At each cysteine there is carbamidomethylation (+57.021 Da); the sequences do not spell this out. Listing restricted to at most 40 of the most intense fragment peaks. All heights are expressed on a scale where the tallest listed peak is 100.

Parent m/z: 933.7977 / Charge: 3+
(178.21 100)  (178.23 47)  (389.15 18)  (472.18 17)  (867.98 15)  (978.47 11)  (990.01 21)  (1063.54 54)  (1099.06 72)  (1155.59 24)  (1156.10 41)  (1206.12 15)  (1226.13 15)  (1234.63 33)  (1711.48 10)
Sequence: [+42.0106]-ASMGTLAFDEYGRPFLIIK[+114.0429]DQDR
Assignment confidence: highly likely, 90%
Next best: none found
Mods: acetylation on the N-terminus and a diglycine remnant of ubiquitin on K19; Formula: C124H191N33O39S; Intensity explained: 58%; Bonds covered: 7 of 22; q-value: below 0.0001; From protein: T-complex protein 1 subunit epsilon (CCT5, P48643); Residues: 2-24; Organism: Homo sapiens; Neutral mass: 2798.371 Da; Residues the ladder does not order: A1-M3, D9-E10, Y11-R23
Explained peaks: 389.15 [b4], 472.18 [b5-H2O], 867.98 [y13++], 990.01 [y15++], 1063.54 [y16++], 1099.06 [y17++], 1155.59 [y18++], 1206.12 [y19++], 1226.13 [y20-NH3++], 1234.63 [y20++]

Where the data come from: Organism(s): Homo sapiens. The sample: strain: HEK293T; material: cells; genotype: mysterin RING finger and ATPase mutant (H4014N/K2426A/K2775A) overexpression; extract: K-ε-GG ubiquitin remnant peptide enrichment. The peptides come from proteins digested with trypsin. For these measurements the instrument was Orbitrap Fusion Lumos and fragmentation was done by HCD.